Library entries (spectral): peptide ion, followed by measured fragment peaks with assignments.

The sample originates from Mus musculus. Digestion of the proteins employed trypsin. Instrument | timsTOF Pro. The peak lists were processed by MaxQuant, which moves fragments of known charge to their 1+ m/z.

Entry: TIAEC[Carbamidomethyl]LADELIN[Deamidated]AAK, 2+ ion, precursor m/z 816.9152
215.1353 ... 4 "b2"
270.1056 ... 4
286.1750 ... 11 "b3"
289.1828 ... 6 "y3"
290.0775 ... 4 "internal EC[Carbamidomethyl]"
345.1578 ... 6 "internal C[Carbamidomethyl]LA"
359.1869 ... 4
361.1168 ... 18 "internal AEC[Carbamidomethyl]"
371.1882 ... 4 "internal IN[Deamidated]AA"
397.2060 ... 6 "b4-H2O"
404.2129 ... 32 "y4"
415.2177 ... 11 "b4"
428.1947 ... 4
446.2089 ... 7
466.2292 ... 6
474.2015 ... 11 "internal IAEC[Carbamidomethyl]"
517.2949 ... 29 "y5"
542.2833 ... 7
545.2357 ... 4
547.2523 ... 5 "a5"
557.2321 ... 18 "b5-H2O"
575.2465 ... 7 "b5"
579.3146 ... 4
589.2242 ... 8
613.3129 ... 5
630.3795 ... 16 "y6"
642.3226 ... 5
656.3092 ... 5
660.2686 ... 5
660.3355 ... 6 "a6"
670.3224 ... 9 "b6-H2O"
688.3292 ... 6 "b6"
702.3026 ... 6
738.3439 ... 4
741.3661 ... 6 "b7-H2O"
759.4224 ... 21 "y7"
761.4172 ... 8
769.4460 ... 15
789.3084 ... 5
799.3791 ... 4
857.3868 ... 5
868.4387 ... 4
874.4526 ... 49 "y8"
902.3886 ... 6
945.4878 ... 100 "y9"
972.5356 ... 4
1003.4539 ... 6 "b9"
1015.4767 ... 5
1033.4745 ... 7
1058.5732 ... 46 "y10"
1196.5500 ... 7
1200.5798 ... 5 "y11-H2O"
1218.6056 ... 27 "y11"
1219.5940 ... 6
1220.6215 ... 6
1281.6832 ... 4
1310.6376 ... 4
1347.6398 ... 12 "y12"
1418.6844 ... 36 "y13"
1540.7396 ... 4
1591.7069 ... 4
1615.8000 ... 6
1618.8674 ... 8
1632.8195 ... 68 "precursor"
Probability correct: 99%

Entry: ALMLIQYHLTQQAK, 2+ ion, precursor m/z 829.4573
199.1754 ... 7
316.1675 ... 60 "b3"
329.1753 ... 6
330.2044 ... 7
346.2130 ... 9 "y3"
356.2371 ... 7
401.2496 ... 7
404.7287 ... 7
429.2500 ... 51 "b4"
439.2515 ... 7
457.2391 ... 11 "y4-NH3"
499.2495 ... 7
514.2716 ... 9
525.2399 ... 9
542.2680 ... 13 "internal IQYH"
542.3149 ... 6 "b9 2+"
547.2964 ... 7
549.7854 ... 13 "y9-H2O 2+"
558.3021 ... 8
575.3121 ... 69 "y5"
576.2258 ... 8
592.3201 ... 7
606.8213 ... 11 "y10-NH3 2+"
616.8337 ... 9
629.3258 ... 7
643.3118 ... 8
660.3475 ... 9
670.3871 ... 11 "b6"
679.3564 ... 9
688.3993 ... 75 "y6"
691.4024 ... 6
720.3713 ... 8
731.3926 ... 6
735.4058 ... 6
753.3765 ... 11
768.4346 ... 7
773.3762 ... 7
820.9305 ... 7 "precursor-NH3 2+"
824.3998 ... 6
825.4490 ... 15 "y7"
842.3709 ... 6
882.4276 ... 7
899.4778 ... 13
900.4471 ... 6
970.5211 ... 15 "b8"
988.5222 ... 69 "y8"
998.5460 ... 9
1012.5165 ... 31
1099.5527 ... 23 "y9-NH3"
1107.5938 ... 7
1115.5697 ... 31
1116.5762 ... 68 "y9"
1184.6552 ... 6 "b10"
1197.6305 ... 6
1229.6642 ... 38 "y10"
1229.6862 ... 10
1230.6350 ... 6
1301.0173 ... 10
1311.2365 ... 9
1342.7416 ... 45 "y11"
1342.7584 ... 14
1440.7577 ... 10 "b12"
1474.7794 ... 30
1657.8977 ... 100 "precursor"
Probability correct: 99%

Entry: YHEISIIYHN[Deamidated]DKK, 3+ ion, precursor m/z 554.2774
227.1381 ... 21
237.1311 ... 18
267.1084 ... 17
273.1347 ... 22 "a2"
275.2020 ... 34
295.1478 ... 18
301.1181 ... 23
314.2026 ... 20
329.1204 ... 17
350.1046 ... 20
368.1211 ... 25 "internal HN[Deamidated]D"
377.1630 ... 21
379.6298 ... 26
388.1354 ... 27
390.2312 ... 19 "y3"
426.1896 ... 23
426.2402 ... 23
431.1724 ... 31
432.2347 ... 25
462.1112 ... 24
477.6885 ... 26
481.6657 ... 22
484.9131 ... 24
487.2473 ... 31 "y4-H2O"
488.2344 ... 52 "y4-NH3"
496.2071 ... 48
505.2607 ... 63 "y4"
529.2350 ... 23 "internal IYHN[Deamidated]"
537.6750 ... 25
543.2529 ... 42 "b4"
545.7169 ... 35
556.2137 ... 21
559.2126 ... 22
589.2807 ... 21
607.3187 ... 19
608.3024 ... 20
609.2638 ... 20
612.2682 ... 100 "b5-H2O"
618.7809 ... 21
630.2747 ... 27
642.3177 ... 94 "y5"
659.2679 ... 25
661.2911 ... 22
662.3963 ... 19
673.2714 ... 20
693.3763 ... 23
693.8044 ... 35
715.3636 ... 46
725.3418 ... 74
726.3568 ... 40
729.3386 ... 23
731.8629 ... 20
778.3035 ... 17
787.3712 ... 21 "y6-H2O"
792.3011 ... 34
805.3897 ... 40 "y6"
856.4512 ... 17 "b7"
857.4547 ... 25
919.4728 ... 31
973.3310 ... 17
993.4434 ... 21
1231.6700 ... 34 "y10"
1361.6899 ... 30
1663.8181 ... 44
Probability correct: 90%

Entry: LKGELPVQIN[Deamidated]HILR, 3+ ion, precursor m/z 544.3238
271.0715 ... 5
281.0832 ... 7
281.1283 ... 7
288.1976 ... 15 "y2"
332.1229 ... 9
343.1570 ... 6
395.1757 ... 7
401.1433 ... 6
410.2365 ... 12 "b4-H2O"
414.1241 ... 7
415.6688 ... 5
421.2360 ... 6
428.2513 ... 5 "b4"
439.2564 ... 22 "y7-NH3 2+"
470.2022 ... 6
480.1865 ... 20
480.2942 ... 6
489.9535 ... 10
501.9588 ... 8
505.7365 ... 7
517.7524 ... 9
538.3432 ... 14 "y4"
541.3359 ... 9 "b5"
546.3553 ... 7
563.8005 ... 7
589.3345 ... 6
603.3651 ... 6
609.3572 ... 5
619.3127 ... 6
626.3735 ... 5
636.3497 ... 9 "y5-NH3"
653.3668 ... 100 "y5"
654.2637 ... 5
690.3567 ... 7 "internal PVQIN[Deamidated]H"
703.3717 ... 6
705.3928 ... 5
709.4522 ... 7
715.3768 ... 7
730.8395 ... 10
737.4464 ... 11 "b7"
739.4678 ... 7
754.3740 ... 7
766.4560 ... 16 "y6"
767.4598 ... 22
779.4567 ... 5
787.3356 ... 6
793.3303 ... 9
802.4586 ... 5
854.9890 ... 11
876.5059 ... 5
877.4717 ... 6 "y7-NH3"
894.5139 ... 30 "y7"
927.4736 ... 6
960.5604 ... 7
982.3959 ... 7
993.5861 ... 7 "y8"
1020.5482 ... 6
1022.5666 ... 6
1086.4432 ... 22
1090.6285 ... 35
1090.6414 ... 27 "y9"
1185.7124 ... 17
1205.5443 ... 10
1517.8727 ... 22 "y13"
Probability correct: 99%

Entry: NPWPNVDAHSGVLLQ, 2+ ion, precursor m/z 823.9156
244.1623 ... 12
325.1834 ... 10
381.1552 ... 23 "b3-NH3"
382.1837 ... 9
398.1766 ... 80 "b3"
435.2339 ... 9
470.2525 ... 20 "y9 2+"
487.2458 ... 14
496.2603 ... 10
518.2496 ... 11
532.2496 ... 11
588.2606 ... 29 "b11 2+"
591.3033 ... 10
607.3478 ... 10
630.2991 ... 11
634.2854 ... 18
645.3321 ... 16
659.3156 ... 12
666.3307 ... 10
680.3492 ... 12
691.2849 ... 10
707.3330 ... 22
729.3652 ... 9
737.2915 ... 31
737.3910 ... 9
751.3828 ... 17
754.4278 ... 9
758.3904 ... 11 "y14-NH3 2+"
807.9169 ... 9
825.8588 ... 10
846.4070 ... 14
849.4218 ... 12
850.3731 ... 37
863.9419 ... 9
877.4144 ... 19
919.4842 ... 13
933.4128 ... 12
940.4992 ... 12
964.4096 ... 17
990.4966 ... 37
1017.5152 ... 36
1020.5240 ... 12
1030.4535 ... 9
1038.5573 ... 12 "y10"
1072.4832 ... 11
1077.5011 ... 41
1103.5715 ... 42
1148.5813 ... 9
1152.5872 ... 12 "y11"
1162.5374 ... 11
1192.5295 ... 12
1194.5544 ... 12
1229.5415 ... 20
1232.5194 ... 17
1249.5468 ... 15
1249.6560 ... 100 "y12"
1273.5928 ... 54
1387.6740 ... 65 "b13"
1435.7402 ... 39 "y13"
1532.7802 ... 10 "y14"
1580.6886 ... 10
1585.8101 ... 12
1603.7562 ... 10
1627.8234 ... 33
Probability correct: 99%